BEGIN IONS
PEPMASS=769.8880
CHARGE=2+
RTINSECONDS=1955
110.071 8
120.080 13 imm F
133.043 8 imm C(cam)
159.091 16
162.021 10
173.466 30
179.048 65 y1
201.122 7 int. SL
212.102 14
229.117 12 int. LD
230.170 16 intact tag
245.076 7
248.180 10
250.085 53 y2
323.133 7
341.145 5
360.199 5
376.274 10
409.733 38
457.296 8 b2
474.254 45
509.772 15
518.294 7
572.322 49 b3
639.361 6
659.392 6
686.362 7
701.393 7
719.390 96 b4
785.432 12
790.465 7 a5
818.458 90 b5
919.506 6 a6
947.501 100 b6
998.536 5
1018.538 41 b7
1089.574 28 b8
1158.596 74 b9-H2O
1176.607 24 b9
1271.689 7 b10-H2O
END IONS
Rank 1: (tmt)-NLDFVEAASLAC(cam)
Probability correct: 99%
Other possibilities: none
Theoretical neutral mass: 1537.7649 Da | Bonds covered: 10 of 11 | Protein: Alcohol dehydrogenase-like protein (CTHT_0049370, G0SB93) | Measured neutral mass: 1537.761 Da | Cleavage: one end was not made by the enzyme | Residues the ladder does not order: N1-L2

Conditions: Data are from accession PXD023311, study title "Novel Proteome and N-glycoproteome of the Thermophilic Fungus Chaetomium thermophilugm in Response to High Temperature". Source species: Thermochaetoides thermophila. Sample conditions: strain: CGMCC 3.17990; material: mycelium; medium: CCM medium; time: 3 days growth; temperature: 30, 50 and 55 °C mixed in one TMT set; fraction: 14. The protein sample was treated with trypsin for digestion. MS2 spectra: HCD, acquired on Q Exactive Plus.